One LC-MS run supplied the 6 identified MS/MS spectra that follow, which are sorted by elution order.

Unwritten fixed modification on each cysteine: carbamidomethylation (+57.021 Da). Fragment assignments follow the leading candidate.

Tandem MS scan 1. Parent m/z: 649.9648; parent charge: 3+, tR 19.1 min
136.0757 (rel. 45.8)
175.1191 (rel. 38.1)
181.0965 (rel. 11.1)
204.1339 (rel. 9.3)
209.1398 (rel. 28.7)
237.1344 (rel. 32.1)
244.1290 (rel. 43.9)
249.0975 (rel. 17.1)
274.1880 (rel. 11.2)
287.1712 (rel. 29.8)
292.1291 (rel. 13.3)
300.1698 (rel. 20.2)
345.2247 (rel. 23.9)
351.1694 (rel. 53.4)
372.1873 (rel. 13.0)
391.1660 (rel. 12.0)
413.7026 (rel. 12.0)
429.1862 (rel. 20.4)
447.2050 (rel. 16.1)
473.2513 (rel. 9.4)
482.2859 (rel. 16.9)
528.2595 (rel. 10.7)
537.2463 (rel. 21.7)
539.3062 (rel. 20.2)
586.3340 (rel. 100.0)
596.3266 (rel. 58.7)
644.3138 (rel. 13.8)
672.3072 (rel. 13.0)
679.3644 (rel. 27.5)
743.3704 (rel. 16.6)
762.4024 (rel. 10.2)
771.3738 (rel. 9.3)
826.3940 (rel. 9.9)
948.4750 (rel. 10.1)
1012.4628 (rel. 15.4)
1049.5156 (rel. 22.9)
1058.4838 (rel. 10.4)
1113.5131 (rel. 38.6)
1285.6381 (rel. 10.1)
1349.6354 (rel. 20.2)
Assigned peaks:
ion	m/z
y1	175.1191
y2	274.1880
y3	345.2247
y4	482.2859
y5	539.3062
y6	596.3266
y7	743.3704
y7++	372.1873
b3	244.1290
b6	672.3072
b7	771.3738
b10	1058.4838
y7-CH4SO	679.3644
y8-CH4SO	826.3940
y10-CH4SO	1012.4628
y11-CH4SO	1113.5131
y13-CH4SO	1349.6354
a6	644.3138
internal YQH	429.1862
internal VYQH	528.2595
immonium Y	136.0757
Proposed sequence: SGVYQHVTGEM[Oxidation]M[Oxidation]GGHAVR, probability 99%
Modified residues: oxidation on M11 and oxidation on M12
Theoretical neutral mass: 1946.8727 Da

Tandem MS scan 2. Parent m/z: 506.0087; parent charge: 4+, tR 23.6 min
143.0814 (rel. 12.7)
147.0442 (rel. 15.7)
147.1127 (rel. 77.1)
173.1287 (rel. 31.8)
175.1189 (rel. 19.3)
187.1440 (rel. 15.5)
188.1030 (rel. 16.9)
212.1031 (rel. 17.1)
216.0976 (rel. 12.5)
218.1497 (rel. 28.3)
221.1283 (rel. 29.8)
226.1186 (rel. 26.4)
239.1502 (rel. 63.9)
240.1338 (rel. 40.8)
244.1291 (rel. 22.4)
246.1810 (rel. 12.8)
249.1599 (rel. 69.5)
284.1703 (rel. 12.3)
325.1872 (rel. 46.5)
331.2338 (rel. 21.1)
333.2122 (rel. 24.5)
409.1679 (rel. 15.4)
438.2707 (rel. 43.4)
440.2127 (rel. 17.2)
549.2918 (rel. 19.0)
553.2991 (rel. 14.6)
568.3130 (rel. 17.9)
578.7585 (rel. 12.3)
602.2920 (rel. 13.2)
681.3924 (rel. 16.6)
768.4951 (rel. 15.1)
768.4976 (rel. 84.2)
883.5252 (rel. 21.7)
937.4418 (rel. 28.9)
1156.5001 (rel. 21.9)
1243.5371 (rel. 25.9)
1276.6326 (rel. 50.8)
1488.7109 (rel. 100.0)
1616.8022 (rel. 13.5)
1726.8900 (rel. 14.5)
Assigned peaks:
ion	m/z
y1	147.1127
y2	246.1810
y3	333.2122
y5	549.2918
y11	1276.6326
y13	1488.7109
y14	1616.8022
a2	249.1599
Proposed sequence: YIQKPDNRPCSITDSVK, probability 90%
Modified residues: only the fixed ones
Theoretical neutral mass: 2020.0048 Da

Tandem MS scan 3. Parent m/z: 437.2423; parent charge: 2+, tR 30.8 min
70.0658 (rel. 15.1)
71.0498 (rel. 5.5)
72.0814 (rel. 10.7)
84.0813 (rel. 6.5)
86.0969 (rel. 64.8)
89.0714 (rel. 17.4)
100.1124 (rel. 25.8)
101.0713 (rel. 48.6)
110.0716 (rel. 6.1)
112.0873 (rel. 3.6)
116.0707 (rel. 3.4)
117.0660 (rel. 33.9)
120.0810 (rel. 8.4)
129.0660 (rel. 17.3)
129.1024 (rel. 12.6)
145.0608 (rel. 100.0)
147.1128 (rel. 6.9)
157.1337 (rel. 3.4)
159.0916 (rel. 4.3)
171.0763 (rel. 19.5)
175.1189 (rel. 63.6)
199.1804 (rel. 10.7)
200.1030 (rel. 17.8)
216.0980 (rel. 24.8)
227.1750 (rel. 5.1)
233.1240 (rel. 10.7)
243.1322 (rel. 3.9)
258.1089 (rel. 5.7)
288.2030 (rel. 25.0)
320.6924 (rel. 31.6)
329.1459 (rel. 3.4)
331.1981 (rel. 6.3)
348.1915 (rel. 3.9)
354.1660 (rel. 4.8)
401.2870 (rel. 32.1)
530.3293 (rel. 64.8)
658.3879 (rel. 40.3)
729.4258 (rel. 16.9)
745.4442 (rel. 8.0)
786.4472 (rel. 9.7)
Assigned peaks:
ion	m/z
y1	175.1189
y2	288.2030
y3	401.2870
y4	530.3293
y5	658.3879
y6	729.4258
y7	786.4472
b2	145.0608
b3	216.0980
y5-H2O++	320.6924
a2	117.0660
internal GA	129.0660
internal LL-CO	199.1804
internal AQ	200.1030
internal LL	227.1750
internal EL	243.1322
internal QE	258.1089
internal AQE	329.1459
immonium L/I	86.0969
immonium Q	101.0713
immonium R-NH3	112.0873
Proposed sequence: SGAQELLR, probability 99%
Modified residues: none
Theoretical neutral mass: 872.4716 Da
Organism: Canis lupus

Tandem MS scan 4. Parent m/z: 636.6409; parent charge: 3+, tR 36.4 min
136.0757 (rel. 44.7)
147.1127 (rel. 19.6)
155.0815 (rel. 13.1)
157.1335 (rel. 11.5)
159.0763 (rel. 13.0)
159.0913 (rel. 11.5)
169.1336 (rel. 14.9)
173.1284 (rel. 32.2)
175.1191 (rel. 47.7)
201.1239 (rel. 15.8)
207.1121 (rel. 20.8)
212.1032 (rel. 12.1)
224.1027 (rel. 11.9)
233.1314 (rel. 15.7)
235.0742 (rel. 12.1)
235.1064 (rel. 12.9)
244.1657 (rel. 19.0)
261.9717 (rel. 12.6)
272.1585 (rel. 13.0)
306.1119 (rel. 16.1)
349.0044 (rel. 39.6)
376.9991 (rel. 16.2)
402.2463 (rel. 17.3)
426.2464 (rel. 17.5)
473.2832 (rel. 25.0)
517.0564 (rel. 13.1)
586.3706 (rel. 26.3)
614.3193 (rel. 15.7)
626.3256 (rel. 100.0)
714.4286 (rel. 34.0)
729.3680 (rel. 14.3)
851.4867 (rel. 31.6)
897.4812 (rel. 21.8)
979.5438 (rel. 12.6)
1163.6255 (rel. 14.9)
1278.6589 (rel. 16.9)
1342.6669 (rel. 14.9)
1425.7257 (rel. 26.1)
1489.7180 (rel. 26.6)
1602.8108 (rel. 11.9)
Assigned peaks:
ion	m/z
y1	175.1191
y3	402.2463
y4	473.2832
y5	586.3706
y6	714.4286
y7	851.4867
y7++	426.2464
y8	979.5438
y10++	614.3193
y11	1342.6669
y12	1489.7180
y13	1602.8108
b2	159.0763
b3	306.1119
y10-CH4SO	1163.6255
y11-CH4SO	1278.6589
y12-CH4SO	1425.7257
Proposed sequence: ASM[Oxidation]LFDTM[Oxidation]QHQLALNR, probability 99%
Modified residues: oxidation on M3 and oxidation on M8
Theoretical neutral mass: 1906.9030 Da

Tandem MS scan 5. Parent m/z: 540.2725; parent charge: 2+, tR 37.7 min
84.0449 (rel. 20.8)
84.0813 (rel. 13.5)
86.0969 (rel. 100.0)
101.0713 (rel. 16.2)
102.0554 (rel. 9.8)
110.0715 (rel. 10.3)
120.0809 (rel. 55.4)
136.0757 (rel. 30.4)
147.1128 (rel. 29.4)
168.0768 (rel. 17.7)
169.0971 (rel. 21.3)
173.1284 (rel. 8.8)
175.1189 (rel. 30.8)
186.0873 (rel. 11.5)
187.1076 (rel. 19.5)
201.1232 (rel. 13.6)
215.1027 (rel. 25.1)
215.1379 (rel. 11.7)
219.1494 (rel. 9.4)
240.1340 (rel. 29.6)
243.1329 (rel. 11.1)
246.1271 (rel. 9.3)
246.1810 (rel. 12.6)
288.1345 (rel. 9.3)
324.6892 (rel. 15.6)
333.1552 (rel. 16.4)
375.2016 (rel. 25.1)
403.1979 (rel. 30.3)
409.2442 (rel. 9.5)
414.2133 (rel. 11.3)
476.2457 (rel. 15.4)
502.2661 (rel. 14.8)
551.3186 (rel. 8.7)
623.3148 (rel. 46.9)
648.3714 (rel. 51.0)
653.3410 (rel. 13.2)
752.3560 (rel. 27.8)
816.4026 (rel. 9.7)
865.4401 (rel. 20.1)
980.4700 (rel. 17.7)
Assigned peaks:
ion	m/z
y1	175.1189
y3	375.2016
y4	476.2457
y5	623.3148
y6	752.3560
y7	865.4401
y8	980.4700
b2	215.1027
a2	187.1076
internal LE-CO	215.1379
internal LE	243.1329
immonium E-H2O	84.0449
immonium L/I	86.0969
immonium E	102.0554
immonium F	120.0809
Proposed sequence: VDLEFTAER, probability 99%
Modified residues: none
Theoretical neutral mass: 1078.5295 Da

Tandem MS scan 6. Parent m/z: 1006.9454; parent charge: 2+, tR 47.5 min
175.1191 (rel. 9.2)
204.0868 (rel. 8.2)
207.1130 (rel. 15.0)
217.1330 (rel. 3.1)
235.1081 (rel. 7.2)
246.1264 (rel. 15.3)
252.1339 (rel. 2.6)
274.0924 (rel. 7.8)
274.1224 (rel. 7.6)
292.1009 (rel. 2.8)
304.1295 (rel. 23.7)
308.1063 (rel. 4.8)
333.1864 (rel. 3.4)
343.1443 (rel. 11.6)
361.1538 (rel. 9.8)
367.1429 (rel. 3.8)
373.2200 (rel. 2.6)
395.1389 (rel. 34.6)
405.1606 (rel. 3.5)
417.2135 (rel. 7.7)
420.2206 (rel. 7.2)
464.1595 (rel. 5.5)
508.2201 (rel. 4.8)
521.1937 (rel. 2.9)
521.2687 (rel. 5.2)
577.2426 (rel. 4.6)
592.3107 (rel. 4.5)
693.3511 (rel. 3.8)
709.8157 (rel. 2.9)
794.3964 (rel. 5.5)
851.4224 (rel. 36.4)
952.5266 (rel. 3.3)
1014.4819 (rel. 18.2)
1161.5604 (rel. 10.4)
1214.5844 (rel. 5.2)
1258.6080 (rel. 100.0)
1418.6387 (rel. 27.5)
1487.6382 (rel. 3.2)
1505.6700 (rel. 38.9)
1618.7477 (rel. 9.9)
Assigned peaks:
ion	m/z
y1	175.1191
y3	333.1864
y4	420.2206
y5	521.2687
y6	592.3107
y7	693.3511
y8	794.3964
y9	851.4224
y10	1014.4819
y11	1161.5604
y12	1258.6080
y13	1418.6387
y13++	709.8157
y14	1505.6700
y15	1618.7477
b2	235.1081
b3	395.1389
b4	508.2201
y9-H2O++	417.2135
b5-H2O	577.2426
a2	207.1130
a3	367.1429
internal CL-CO	246.1264
internal CL	274.1224
internal FC	308.1063
internal CLS-H2O	343.1443
internal CLS	361.1538
internal CPF	405.1606
Proposed sequence: SFCLSCPFYGTTATSGTR, probability 99%
Modified residues: only the fixed ones
Theoretical neutral mass: 2011.8768 Da

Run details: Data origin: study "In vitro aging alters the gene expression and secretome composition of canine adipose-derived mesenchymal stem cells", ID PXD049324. The material is from Canis lupus familiaris. The sample: strain: adipose-derived mesenchymal stem cells; material: secretome (conditioned culture medium); health: healthy donor; medium: serum-free DMEM low glucose, 48 h; extract: TCA/deoxycholate protein precipitation, trypsin digest. The enzyme used for digestion was trypsin. These spectra were measured on Q Exactive Plus.